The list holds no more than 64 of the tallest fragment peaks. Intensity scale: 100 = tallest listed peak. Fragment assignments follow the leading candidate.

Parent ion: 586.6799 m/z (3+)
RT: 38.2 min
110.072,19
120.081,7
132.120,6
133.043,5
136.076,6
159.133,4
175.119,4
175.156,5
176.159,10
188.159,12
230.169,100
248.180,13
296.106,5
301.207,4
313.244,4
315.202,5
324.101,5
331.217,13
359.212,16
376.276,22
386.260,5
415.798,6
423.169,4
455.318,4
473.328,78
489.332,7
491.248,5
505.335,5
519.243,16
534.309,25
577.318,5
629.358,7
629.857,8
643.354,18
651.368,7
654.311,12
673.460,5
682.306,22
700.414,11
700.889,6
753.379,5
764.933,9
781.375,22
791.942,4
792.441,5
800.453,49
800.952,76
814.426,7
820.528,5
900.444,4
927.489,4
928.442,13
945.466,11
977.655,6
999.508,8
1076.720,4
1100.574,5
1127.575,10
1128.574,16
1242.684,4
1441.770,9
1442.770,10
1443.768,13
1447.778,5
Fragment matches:
mz,ion
376.276,y1+
473.328,y2+
415.798,y3++
977.655,y4+
489.332,y4++
1076.720,y5+
700.414,y7++
359.212,b1+
519.243,b2+
682.306,b3+
781.375,b4+
928.442,b5+
643.354,b6++
455.318,y2-H2O+
331.217,a1+
491.248,a2+
654.311,a3+
753.379,a4+
900.444,a5+
423.169,internal C(cam)YV
120.081,Imm-F
133.043,Imm-C(cam)
136.076,Imm-Y
230.169,whole tag
Suggested sequence: (tmt)-EC(cam)YVFK(tmt)PK(tmt)
Confidence: confident
Chemical formula: C74[13C]12H135N14[15N]3O19S | Matched intensity: 49% | Backbone bonds with an ion: 7 of 7 | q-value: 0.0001 | Protein's organism: Homo sapiens

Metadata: The sample originates from Homo sapiens. Experimental condition: strain: A549; material: cells; time: 3 days after transfection; medium: DMEM with 10% fetal calf serum; mixed conditions: siControl and siKMT9alpha knock-down, 4 replicates each. The digest was prepared with trypsin. Fragment spectra were generated by HCD and measured on Q Exactive.